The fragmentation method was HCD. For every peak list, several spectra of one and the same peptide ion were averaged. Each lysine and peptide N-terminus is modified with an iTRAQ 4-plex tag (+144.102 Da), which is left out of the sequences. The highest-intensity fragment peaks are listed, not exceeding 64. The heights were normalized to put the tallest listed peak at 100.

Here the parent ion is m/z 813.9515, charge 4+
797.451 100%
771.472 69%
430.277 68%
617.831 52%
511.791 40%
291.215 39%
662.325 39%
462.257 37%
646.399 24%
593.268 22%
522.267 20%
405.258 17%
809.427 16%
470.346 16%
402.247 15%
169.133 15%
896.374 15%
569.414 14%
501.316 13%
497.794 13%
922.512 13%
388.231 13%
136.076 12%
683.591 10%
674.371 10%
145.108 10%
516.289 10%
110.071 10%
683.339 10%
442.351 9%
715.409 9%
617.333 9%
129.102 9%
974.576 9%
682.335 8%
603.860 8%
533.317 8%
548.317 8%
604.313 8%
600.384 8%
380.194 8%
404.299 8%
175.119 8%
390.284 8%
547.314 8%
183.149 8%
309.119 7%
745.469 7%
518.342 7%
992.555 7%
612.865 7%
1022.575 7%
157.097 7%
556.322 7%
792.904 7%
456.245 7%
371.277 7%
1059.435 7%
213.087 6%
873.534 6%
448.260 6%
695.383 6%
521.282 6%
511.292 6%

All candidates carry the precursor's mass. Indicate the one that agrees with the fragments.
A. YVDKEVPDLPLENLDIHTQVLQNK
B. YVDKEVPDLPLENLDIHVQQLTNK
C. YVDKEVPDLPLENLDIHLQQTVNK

A. Matched b and y ions stand at 15 for A, 11 for B and 11 for C.

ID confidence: very high, 99%
Ion assignments:
y1: 291.215
y2: 405.258
y3: 533.317
y4: 646.399
y5: 745.469
y6: 873.534
y7: 974.576
y8(2+): 556.322
y9(2+): 612.865
b3: 522.267
b5(2+): 462.257
b6: 1022.575
b6(2+): 511.791
b8(2+): 617.831
b9(2+): 674.371
y2-17: 388.231
y3-17: 516.289
y8-18(2+): 547.314
y9-18(2+): 603.860
internal NLDI: 456.245
internal KEV: 501.316
internal PLENLD: 682.335
imm(H): 110.071
imm(Y): 136.076
tag ion: 145.108